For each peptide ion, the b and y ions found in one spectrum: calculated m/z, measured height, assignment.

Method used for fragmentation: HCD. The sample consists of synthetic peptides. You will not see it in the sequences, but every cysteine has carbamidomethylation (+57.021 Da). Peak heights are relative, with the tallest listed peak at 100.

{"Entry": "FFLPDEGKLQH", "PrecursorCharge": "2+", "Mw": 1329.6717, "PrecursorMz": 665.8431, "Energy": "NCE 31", "mz_array": [156.077, 284.135, 295.144, 397.219, 408.228, 413.706, 462.233, 518.775, 525.314, 582.336, 592.309, 711.378, 826.405, 923.458, 1036.542, 1175.609], "intensity_array": [24, 2, 100, 5, 7, 2, 67, 28, 2, 7, 1, 10, 10, 80, 10, 2], "label": ["y1", "y2", "b2", "y3", "b3", "y7(2+)", "y8(2+)", "y9(2+)", "y4", "y5", "y10(2+)", "y6", "y7", "y8", "y9", "b10"]}

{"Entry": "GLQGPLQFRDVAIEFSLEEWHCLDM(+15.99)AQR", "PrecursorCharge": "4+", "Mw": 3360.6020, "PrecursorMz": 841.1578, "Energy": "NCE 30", "mz_array": [171.113, 175.119, 299.171, 303.178, 356.193, 374.215, 499.283, 521.250, 523.729, 556.796, 616.769, 636.277, 641.849, 681.290, 745.811, 749.361, 802.353, 841.457, 845.869, 890.081, 909.392, 919.403, 932.767, 970.462, 983.925, 1002.813, 1021.820, 1040.467, 1046.451, 1064.506, 1075.985, 1112.585, 1232.530, 1282.690, 1361.573], "intensity_array": [43, 16, 23, 4, 14, 5, 4, 23, 21, 2, 18, 11, 9, 9, 11, 11, 11, 84, 25, 12, 32, 45, 7, 2, 29, 43, 100, 14, 23, 30, 11, 5, 9, 7, 4], "label": ["b2", "y1", "b3", "y2", "b4", "y3", "b9(2+)", "y4", "y8(2+)", "b10(2+)", "y9(2+)", "y5", "b12(2+)", "y10(2+)", "y11(2+)", "y6", "y12(2+)", "b8", "y13(2+)", "y21(3+)", "y7", "y14(2+)", "y22(3+)", "y23(3+)", "y15(2+)", "y24(3+)", "y25(3+)", "y16(2+)", "y8", "y26(3+)", "y17(2+)", "b10", "y9", "b12", "y10"]}

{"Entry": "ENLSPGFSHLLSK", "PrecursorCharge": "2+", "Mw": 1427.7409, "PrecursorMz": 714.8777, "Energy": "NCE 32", "mz_array": [147.113, 234.145, 244.093, 347.229, 357.177, 444.209, 444.751, 460.313, 493.277, 536.793, 597.372, 650.356, 684.404, 831.472, 888.494, 985.547, 1072.579, 1082.526, 1185.663, 1195.611], "intensity_array": [6, 13, 59, 8, 22, 7, 2, 6, 35, 9, 7, 1, 11, 6, 13, 100, 28, 2, 6, 1], "label": ["y1", "y2", "b2", "y3", "b3", "b4", "y8(2+)", "y4", "y9(2+)", "y10(2+)", "y5", "y12(2+)", "y6", "y7", "y8", "y9", "y10", "b10", "y11", "b11"]}

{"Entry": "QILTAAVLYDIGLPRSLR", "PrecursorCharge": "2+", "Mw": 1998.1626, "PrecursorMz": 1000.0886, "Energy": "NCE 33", "mz_array": [175.119, 242.150, 355.234, 456.282, 598.356, 628.389, 697.424, 798.494, 911.578, 1302.753], "intensity_array": [27, 27, 18, 55, 18, 18, 18, 9, 100, 9], "label": ["y1", "b2", "b3", "b4", "b6", "y5", "b7", "y7", "y8", "y11"]}